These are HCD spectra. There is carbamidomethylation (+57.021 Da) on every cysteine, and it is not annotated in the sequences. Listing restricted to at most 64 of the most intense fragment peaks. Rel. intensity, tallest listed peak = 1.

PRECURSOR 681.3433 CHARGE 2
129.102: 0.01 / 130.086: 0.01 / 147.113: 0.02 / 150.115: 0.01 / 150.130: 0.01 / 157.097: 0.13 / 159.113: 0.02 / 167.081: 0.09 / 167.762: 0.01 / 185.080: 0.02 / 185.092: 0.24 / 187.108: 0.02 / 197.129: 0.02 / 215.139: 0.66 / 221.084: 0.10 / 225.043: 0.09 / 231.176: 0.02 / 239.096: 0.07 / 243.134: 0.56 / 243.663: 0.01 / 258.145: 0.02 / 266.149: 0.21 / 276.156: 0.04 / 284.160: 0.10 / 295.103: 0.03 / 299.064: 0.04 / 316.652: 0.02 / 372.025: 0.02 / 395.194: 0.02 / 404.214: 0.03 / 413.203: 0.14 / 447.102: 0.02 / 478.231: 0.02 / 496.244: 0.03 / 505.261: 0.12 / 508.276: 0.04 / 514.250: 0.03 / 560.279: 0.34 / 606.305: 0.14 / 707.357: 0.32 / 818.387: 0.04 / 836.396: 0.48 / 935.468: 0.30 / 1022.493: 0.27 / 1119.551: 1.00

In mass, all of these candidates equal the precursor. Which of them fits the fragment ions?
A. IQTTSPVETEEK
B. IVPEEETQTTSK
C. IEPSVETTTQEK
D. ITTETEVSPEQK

It's C: IEPSVETTTQEK.

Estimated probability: 99%
Ion assignments: y1-H2O 129.102, y1-NH3 130.086, y1 147.113, int. PS-CO 157.097, int. SV-CO 159.113, int. PS-H2O 167.081, int. PS 185.092, int. SV 187.108, a2 215.139, b2 243.134, y2-H2O 258.145, int. PSV-H2O 266.149, y2 276.156, int. PSV 284.160, y3 404.214, int. EPSV 413.203, y4 505.261, b5-H2O 508.276, int. PSVET 514.250, y10++ 560.279, y5 606.305, y6 707.357, y7-H2O 818.387, y7 836.396, y8 935.468, y9 1022.493, y10 1119.551